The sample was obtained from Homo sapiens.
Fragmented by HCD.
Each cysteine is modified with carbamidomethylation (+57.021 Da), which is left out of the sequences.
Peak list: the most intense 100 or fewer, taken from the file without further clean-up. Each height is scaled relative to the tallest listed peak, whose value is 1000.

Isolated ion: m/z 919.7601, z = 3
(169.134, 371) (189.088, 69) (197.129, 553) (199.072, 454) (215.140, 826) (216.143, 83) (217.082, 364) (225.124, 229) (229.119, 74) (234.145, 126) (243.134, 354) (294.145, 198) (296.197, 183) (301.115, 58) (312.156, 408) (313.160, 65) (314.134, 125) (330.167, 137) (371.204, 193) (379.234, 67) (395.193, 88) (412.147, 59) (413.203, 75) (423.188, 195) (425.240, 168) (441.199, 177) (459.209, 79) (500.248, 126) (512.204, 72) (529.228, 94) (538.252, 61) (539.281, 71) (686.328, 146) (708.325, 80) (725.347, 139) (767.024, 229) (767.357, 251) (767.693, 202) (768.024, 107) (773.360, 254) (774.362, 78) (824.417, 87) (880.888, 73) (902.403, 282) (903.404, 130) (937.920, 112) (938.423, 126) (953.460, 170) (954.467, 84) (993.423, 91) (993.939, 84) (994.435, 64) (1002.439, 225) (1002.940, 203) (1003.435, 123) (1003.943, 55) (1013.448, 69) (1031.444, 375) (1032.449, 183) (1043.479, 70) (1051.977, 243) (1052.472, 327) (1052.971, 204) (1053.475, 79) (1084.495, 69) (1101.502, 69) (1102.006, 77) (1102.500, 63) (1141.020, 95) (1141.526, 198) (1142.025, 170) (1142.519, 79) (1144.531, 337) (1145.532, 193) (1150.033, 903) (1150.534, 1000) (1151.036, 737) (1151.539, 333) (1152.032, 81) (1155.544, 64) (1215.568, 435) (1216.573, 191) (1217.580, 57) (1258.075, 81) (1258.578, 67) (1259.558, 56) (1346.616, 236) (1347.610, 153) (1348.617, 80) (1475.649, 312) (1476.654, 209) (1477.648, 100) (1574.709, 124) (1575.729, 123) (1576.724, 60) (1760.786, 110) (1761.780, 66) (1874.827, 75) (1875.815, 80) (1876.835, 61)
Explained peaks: y2+ 234.145, y3+ 371.204, y4+ 500.248, y5+ 686.328, y6+ 773.360, y7+ 902.403, y8+ 1031.444, y9+ 1144.531, y10+ 1215.568, y11+ 1346.616, y12+ 1475.649, y13+ 1574.709, y15+ 1760.786, y15++ 880.888, y16+ 1874.827, y16++ 937.920, y17++ 1002.439, y18++ 1051.977, y19++ 1101.502, y20++ 1150.033, y22++ 1258.075, b2+ 243.134, b3+ 330.167, b4+ 459.209, y20-H2O++ 1141.020, y20-NH3++ 1141.526, b2-H2O+ 225.124, b3-H2O+ 312.156, b4-H2O+ 441.199, b5-H2O+ 538.252, a2+ 215.140, internal PV-CO 169.134, internal SE-CO 189.088, internal PV 197.129, internal SE-H2O 199.072, internal SE 217.082, internal VE 229.119, internal PVV 296.197, internal ENG 301.115, internal SEP 314.134, internal SEPV 413.203, internal EPVV 425.240, internal PVVEN 539.281, a2+ isotope 216.143, b3-H2O+ isotope 313.160, y6+ isotope 774.362, y7+ isotope 903.404, y16++ isotope 938.423, y17++ isotope 1002.940, y17++ 2nd isotope 1003.435, y17++ 3rd isotope 1003.943, y8+ isotope 1032.449, y18++ isotope 1052.472, y18++ 2nd isotope 1052.971, y18++ 3rd isotope 1053.475, y19++ isotope 1102.006, y19++ 2nd isotope 1102.500, y20-NH3++ isotope 1142.025, y20-NH3++ 2nd isotope 1142.519, y9+ isotope 1145.532, y20++ isotope 1150.534, y20++ 2nd isotope 1151.036, y20++ 3rd isotope 1151.539, y10+ isotope 1216.573, y10+ 2nd isotope 1217.580, y22++ isotope 1258.578, y11+ isotope 1347.610, y11+ 2nd isotope 1348.617, y12+ isotope 1476.654, y12+ 2nd isotope 1477.648, y15+ isotope 1761.780, y16+ isotope 1875.815, y16+ 2nd isotope 1876.835
Best hit: ELSEPVVENGEVEMALEESWEHSK (99%)
Formula: C118H181N29O45S
Calculated monoisotopic mass: 2756.2487 Da
Cleavages seen: 20 of 23
Measured neutral mass: 2756.258 Da